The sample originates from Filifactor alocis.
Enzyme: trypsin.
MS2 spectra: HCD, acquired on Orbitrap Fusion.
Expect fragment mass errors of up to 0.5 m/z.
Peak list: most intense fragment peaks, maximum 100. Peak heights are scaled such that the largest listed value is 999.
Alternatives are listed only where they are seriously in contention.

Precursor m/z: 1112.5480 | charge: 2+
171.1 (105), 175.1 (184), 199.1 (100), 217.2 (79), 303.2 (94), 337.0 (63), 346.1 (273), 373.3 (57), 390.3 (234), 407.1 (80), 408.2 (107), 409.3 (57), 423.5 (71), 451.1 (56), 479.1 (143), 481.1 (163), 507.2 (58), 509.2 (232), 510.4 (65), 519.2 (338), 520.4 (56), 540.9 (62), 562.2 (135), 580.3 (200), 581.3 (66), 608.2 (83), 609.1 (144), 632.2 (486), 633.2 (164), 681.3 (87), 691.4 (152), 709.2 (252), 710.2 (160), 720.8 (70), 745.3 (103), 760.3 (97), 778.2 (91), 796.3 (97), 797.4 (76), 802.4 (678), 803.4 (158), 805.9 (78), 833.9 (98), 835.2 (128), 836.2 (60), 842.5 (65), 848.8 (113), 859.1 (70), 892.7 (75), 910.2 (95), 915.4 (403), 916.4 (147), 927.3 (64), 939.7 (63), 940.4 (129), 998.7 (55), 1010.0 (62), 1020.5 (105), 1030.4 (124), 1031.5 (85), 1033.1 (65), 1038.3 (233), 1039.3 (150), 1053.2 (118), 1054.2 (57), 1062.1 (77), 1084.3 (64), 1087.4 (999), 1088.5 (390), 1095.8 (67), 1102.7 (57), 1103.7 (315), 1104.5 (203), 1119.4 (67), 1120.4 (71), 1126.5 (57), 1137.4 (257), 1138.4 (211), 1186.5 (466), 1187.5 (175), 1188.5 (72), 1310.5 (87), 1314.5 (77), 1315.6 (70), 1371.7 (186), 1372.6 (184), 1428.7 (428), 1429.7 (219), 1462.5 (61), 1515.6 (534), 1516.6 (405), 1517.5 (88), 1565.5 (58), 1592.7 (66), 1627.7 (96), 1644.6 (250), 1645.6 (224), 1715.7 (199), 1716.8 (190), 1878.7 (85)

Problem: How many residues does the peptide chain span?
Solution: The peptide has 21 residues.

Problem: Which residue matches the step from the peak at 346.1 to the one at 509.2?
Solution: With a residue mass of 163.1, tyrosine (Y) matches the gap of 163.1.

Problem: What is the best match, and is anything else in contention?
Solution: TPFYAESGGQVGDIGILESQR
Estimated confidence: 99%

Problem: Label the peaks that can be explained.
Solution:
a2: 171.1
y1: 175.1
b2: 199.1
y2: 303.2
b3: 346.1
y3: 390.3
a4: 481.1
b4: 509.2
b4 13C: 510.4
y4: 519.2
y4 13C: 520.4
b5-H2O: 562.2
b5: 580.3
b5 13C: 581.3
y5: 632.2
y5 13C: 633.2
a6: 681.3
b6-H2O: 691.4
b6: 709.2
y6: 745.3
b7-H2O: 778.2
b7: 796.3
y7: 802.4
y7 13C: 803.4
b8-H2O: 835.2
b8-H2O 13C: 836.2
b9: 910.2
y8: 915.4
y8 13C: 916.4
b10-H2O: 1020.5
y9: 1030.4
y9 13C: 1031.5
b10: 1038.3
b10 13C: 1039.3
y20++: 1062.1
y10: 1087.4
y10 13C: 1088.5
precursor-H2O++: 1103.7
b11-H2O: 1119.4
b11-NH3: 1120.4
b11: 1137.4
b11 13C: 1138.4
y11: 1186.5
y11 13C: 1187.5
y12: 1314.5
y12 13C: 1315.6
y13: 1371.7
y13 13C: 1372.6
y14: 1428.7
y14 13C: 1429.7
b15-NH3: 1462.5
y15: 1515.6
y15 13C: 1516.6
b16: 1592.7
y16-NH3: 1627.7
y16: 1644.6
y16 13C: 1645.6
y17: 1715.7
y17 13C: 1716.8
y18: 1878.7

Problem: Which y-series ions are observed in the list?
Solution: y1, y2, y3, y4, y5, y6, y7, y8, y9, y10, y11, y12, y13, y14, y15, y16, y17, y18 and y20.

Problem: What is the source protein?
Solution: Alanine--tRNA ligase (alaS, D6GRR3), residues 499 to 519.

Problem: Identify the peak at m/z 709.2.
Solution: m/z 709.2 is labelled b6, which refers to the first 6 residues (TPFYAE), charge 1+.

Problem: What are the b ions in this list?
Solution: b2, b3, b4, b5, b6, b7, b9, b10, b11 and b16.